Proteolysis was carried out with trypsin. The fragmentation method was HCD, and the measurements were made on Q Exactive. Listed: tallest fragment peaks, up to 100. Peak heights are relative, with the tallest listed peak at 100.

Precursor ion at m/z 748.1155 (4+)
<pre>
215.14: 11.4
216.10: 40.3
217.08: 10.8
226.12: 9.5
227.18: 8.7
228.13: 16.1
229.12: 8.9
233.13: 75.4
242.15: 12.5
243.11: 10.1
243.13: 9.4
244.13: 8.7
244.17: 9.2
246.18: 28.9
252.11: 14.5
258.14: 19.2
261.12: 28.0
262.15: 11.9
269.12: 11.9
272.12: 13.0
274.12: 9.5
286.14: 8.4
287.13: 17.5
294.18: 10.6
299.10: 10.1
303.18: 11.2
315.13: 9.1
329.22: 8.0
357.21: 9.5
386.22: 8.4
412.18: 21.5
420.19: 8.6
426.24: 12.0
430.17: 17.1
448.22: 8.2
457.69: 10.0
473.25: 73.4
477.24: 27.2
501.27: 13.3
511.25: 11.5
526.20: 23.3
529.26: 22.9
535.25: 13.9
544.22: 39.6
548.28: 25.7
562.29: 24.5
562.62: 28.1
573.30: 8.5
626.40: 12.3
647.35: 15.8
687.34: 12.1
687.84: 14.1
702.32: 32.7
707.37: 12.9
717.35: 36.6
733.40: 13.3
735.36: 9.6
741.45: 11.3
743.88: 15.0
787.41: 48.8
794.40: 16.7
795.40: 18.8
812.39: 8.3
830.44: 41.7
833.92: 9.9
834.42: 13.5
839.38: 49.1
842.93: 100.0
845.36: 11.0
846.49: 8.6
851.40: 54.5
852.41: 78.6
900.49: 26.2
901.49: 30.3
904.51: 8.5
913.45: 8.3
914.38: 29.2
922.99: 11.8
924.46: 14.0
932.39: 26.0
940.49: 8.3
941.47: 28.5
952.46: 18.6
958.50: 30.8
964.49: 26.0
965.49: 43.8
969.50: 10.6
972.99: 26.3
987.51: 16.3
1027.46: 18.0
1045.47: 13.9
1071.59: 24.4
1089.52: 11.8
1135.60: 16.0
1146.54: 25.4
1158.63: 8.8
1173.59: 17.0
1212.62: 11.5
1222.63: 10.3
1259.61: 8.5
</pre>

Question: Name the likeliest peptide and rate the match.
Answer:
#1 EYHNPGFSIPYPTLNLGHIHGGDSPNR (99%)

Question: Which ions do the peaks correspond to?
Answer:
252.11  int(HGG)
269.12  int(NPG)
386.22  y3+
420.19  y8++
426.24  int(PTLN)
430.17  b3+
457.69  b8-H2O++
473.25  y4+
526.20  b4-H2O+
544.22  b4+
562.29  y16+++
562.62  y16+++ iso1
687.34  y13++
687.84  y13++ iso1
702.32  y7+
735.36  y14-NH3++
743.88  y14++
794.40  y15++
833.92  y16-H2O++
834.42  y16-H2O++ iso1
839.38  y8+
842.93  y16++
845.36  b7+
913.45  b16-H2O++
914.38  b8-H2O+
924.46  y17++
932.39  b8+
952.46  y9+
972.99  y18++
1027.46  b9-H2O+
1045.47  b9+
1089.52  y10+
1146.54  y11+
1259.61  y12+
Probable co-eluting peptide: GDVSGLIGM[+15.9949]VASQSR, 2+, precursor 746.88. Ions: y2+ 262.15, b3+ 272.12, y4+ 477.24, b6+ 529.26, y5+ 548.28, y6+ 647.35, y8+ 851.40, y9+ 964.49